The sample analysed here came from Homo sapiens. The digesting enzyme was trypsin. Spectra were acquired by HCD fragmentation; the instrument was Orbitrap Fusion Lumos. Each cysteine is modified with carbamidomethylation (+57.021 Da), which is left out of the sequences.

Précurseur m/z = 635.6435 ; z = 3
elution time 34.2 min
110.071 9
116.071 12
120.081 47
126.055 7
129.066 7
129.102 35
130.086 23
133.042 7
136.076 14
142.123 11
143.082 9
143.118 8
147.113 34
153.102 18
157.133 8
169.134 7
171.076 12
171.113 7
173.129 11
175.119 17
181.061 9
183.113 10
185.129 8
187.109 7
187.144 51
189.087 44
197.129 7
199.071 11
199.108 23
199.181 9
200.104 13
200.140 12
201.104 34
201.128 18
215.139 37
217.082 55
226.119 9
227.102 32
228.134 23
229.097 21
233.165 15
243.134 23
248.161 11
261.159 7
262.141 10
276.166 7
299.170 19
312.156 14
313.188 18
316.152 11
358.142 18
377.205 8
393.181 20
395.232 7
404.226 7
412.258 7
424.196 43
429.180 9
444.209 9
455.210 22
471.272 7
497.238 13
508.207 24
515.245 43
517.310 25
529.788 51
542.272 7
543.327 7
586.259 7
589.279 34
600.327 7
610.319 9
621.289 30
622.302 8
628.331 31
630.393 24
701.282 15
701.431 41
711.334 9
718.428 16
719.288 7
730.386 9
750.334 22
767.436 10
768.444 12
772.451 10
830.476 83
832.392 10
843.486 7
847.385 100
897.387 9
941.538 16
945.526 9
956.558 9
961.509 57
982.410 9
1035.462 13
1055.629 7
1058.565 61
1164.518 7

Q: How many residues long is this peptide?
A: It has 17 residues.

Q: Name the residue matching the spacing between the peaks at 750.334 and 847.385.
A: The observed gap, 97.051, agrees with the residue mass of proline (P), 97.053.

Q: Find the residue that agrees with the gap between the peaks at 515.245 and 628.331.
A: The spacing comes out at 113.086. That corresponds to leucine or isoleucine (L/I), residue mass 113.084.

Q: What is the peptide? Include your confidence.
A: SEVQAIIESTPELDMDK, 99%

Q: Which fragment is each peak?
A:
y1	147.113
y2	262.141
y3	393.181
y4	508.207
y5	621.289
y6	750.334
y7	847.385
y7 2+	424.196
y9	1035.462
y10	1164.518
b2	217.082
b3	316.152
b4	444.209
b5	515.245
b6	628.331
y1-H2O	129.102
y1-NH3	130.086
b2-H2O	199.071
b5-H2O	497.238
b6-H2O	610.319
a2	189.087
int VQA	299.170
int QAI	313.188
int VQAI	412.258
int PELD	455.210
int PELDMD	701.282

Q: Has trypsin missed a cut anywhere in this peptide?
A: None.

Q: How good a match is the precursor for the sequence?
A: The m/z calculates to 635.6434, so the error is +0.1 ppm.